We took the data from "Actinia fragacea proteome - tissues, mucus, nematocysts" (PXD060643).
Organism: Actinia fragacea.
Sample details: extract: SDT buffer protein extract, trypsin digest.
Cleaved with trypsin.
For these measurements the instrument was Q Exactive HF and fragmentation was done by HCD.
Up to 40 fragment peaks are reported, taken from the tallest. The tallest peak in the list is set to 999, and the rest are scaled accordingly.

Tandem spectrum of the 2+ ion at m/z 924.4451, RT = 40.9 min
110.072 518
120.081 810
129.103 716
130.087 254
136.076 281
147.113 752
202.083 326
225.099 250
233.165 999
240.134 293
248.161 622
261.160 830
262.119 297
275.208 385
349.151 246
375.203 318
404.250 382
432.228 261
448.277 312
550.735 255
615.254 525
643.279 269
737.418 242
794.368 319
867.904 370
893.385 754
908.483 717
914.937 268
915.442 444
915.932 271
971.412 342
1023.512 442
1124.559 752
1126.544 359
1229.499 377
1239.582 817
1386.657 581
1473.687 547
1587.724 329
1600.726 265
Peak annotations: 147.113 y1 +K; 275.208 y2 +K; 404.250 y3 +E; 737.418 y6 +GYI; 908.483 y8 +GN; 1023.512 y9 +D; 1124.559 y10 +T; 1239.582 y11 +D; 1386.657 y12 +F; 1473.687 y13 +S; 1587.724 y14 +N; 794.368 y14²⁺; 867.904 y15²⁺ +F; 261.160 b2 +IF; 375.203 b3 +N; 129.103 y1-H2O; 130.087 y1-NH3; 233.165 a2; 915.442 precursor-H2O²⁺; 915.932 precursor-NH3²⁺; 202.083 internal-NS; 262.119 internal-FN; 349.151 internal-FNS; 120.081 imm F; 136.076 imm Y
Sequence: IFNSFDTDGNGYIEKK (firm, 99%)
Theoretical neutral mass: 1846.8737 Da; Intensity explained: 69%; Backbone bonds with an ion: 12 of 15; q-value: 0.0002; Residues whose order the peaks leave open: G9-N10, G11-I13